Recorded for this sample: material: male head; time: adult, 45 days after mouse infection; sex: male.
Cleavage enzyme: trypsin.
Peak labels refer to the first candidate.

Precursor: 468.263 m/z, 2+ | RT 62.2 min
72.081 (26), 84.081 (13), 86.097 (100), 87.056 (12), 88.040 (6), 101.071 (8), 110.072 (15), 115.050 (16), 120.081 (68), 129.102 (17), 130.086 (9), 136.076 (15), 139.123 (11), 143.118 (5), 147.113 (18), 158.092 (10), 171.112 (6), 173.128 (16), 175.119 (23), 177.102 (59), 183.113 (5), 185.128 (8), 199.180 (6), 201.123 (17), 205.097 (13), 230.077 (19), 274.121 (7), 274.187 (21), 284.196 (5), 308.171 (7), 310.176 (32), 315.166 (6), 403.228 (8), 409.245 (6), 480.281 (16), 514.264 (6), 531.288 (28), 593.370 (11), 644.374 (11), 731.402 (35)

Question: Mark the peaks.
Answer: y1 = 147.113, y2 = 310.176, y3 = 409.245, y4 = 480.281, y5 = 593.370, b2 = 115.050, b3 = 230.077, y1-H2O = 129.102, y1-NH3 = 130.086, a2 = 87.056, IAV internal = 284.196, Imm-V = 72.081, Imm-K-NH3 = 84.081, Imm-L/I = 86.097, Imm-D = 88.040, Imm-Y = 136.076

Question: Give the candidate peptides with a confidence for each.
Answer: GGDLIAVYK (0.99)

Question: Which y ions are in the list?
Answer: y1, y2, y3, y4 and y5.

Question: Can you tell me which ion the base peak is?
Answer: mz=86.097; ion=Imm-L/I; description=the immonium ion of leucine or isoleucine

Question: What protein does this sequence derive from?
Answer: Taurocyamine kinase (Smp_194770, P16641), residues 263 to 271 (not unique: other genes encoding it, 1).

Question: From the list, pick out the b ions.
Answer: b2 and b3.